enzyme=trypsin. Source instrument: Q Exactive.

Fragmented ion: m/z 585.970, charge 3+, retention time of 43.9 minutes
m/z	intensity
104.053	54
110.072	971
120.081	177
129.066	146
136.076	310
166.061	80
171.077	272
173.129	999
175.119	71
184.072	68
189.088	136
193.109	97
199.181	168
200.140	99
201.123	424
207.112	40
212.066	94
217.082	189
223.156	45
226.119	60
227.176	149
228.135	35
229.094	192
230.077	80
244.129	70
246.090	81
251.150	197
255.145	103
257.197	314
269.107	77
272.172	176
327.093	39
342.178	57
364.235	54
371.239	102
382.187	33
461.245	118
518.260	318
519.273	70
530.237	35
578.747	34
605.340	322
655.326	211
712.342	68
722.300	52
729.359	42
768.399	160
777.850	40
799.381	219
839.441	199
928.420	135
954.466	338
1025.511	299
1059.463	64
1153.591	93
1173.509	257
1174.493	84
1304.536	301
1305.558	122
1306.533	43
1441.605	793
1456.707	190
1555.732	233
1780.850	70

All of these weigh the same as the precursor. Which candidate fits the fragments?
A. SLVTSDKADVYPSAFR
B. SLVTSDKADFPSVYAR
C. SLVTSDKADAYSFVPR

C, that is, SLVTSDKADAYSFVPR.

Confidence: 99%
Fragment ions: imm(F) (120.081); imm(Y) (136.076); a2 (173.129); y1 (175.119); b2 (201.123); y2-NH3 (255.145); y2 (272.172); y3 (371.239); y5 (605.340); y6 (768.399); y7 (839.441); y8 (954.466); y9 (1025.511); y10 (1153.591); y13 (1456.707)
Probable second peptide in the scan: TDNNILILHMNMESGHGGATGR [z=4] - b2 (217.082); y5 (461.245); y7 (655.326); y9 (799.381); y10 (928.420); y11 (1059.463); y12 (1173.509); y14 (1441.605); y17 (1780.850)